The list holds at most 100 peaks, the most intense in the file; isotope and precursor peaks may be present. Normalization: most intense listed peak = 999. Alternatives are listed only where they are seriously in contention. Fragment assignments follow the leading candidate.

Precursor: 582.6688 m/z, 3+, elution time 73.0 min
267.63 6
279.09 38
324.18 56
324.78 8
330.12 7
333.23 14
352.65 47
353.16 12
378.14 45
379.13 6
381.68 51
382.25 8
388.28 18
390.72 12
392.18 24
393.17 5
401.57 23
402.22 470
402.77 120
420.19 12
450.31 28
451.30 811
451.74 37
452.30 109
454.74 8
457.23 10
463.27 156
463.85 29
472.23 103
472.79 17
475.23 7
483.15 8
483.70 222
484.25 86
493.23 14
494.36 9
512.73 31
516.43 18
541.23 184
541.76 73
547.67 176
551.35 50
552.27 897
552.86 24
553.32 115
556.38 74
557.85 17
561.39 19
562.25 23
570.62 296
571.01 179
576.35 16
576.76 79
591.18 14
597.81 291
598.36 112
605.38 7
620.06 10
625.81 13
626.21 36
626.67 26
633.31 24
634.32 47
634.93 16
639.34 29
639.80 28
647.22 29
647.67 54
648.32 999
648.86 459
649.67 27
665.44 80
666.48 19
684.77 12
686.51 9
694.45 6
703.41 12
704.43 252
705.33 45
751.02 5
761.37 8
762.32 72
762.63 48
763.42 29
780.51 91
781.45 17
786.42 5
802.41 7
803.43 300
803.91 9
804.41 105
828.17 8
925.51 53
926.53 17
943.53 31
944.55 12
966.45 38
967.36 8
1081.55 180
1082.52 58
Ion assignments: 352.65 (b5^2+); 392.18 (a1); 402.22 (b6^2+); 451.30 (y1); 463.27 (y5-18^2+); 472.23 (y5^2+); 483.70 (b7^2+); 541.23 (b8^2+); 552.27 (y2); 597.81 (b9^2+); 633.31 (b4); 639.34 (b10-18^2+); 648.32 (b10^2+); 665.44 (y3); 666.48 (y3 13C); 704.43 (b5); 705.33 (b5 13C); 780.51 (y4); 781.45 (y4 13C); 803.43 (b6); 925.51 (y5-18); 926.53 (y5-18 13C); 943.53 (y5); 944.55 (y5 13C); 966.45 (b7); 967.36 (b7 13C); 1081.55 (b8); 1082.52 (b8 13C)
First choice: [+304.2071]-DVGGAVYDLTK[+304.2071], probability 99%
Mods: a TMTpro tag on the N-terminus and a TMTpro tag on K11
Chemical formula: C66[13C]14H130N14[15N]4O24
Mass error: -0.6 ppm
Intensity explained: 63%
Protein match: Nucleoside ABC transporter, periplasmic nucleoside-binding protein (KY5_5017, A0A291QF21)
Observed mass: 1744.985 Da

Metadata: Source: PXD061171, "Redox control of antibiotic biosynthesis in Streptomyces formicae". The sample analysed here came from Streptomyces formicae. Sample details: material: whole-cell biomass; medium: SFM agar; time: 5 days growth. Protein digestion was performed with trypsin. Mass spectrometer: Orbitrap Eclipse. Fragmentation method: CID. The fragment scans are low resolution (about ±0.5 m/z).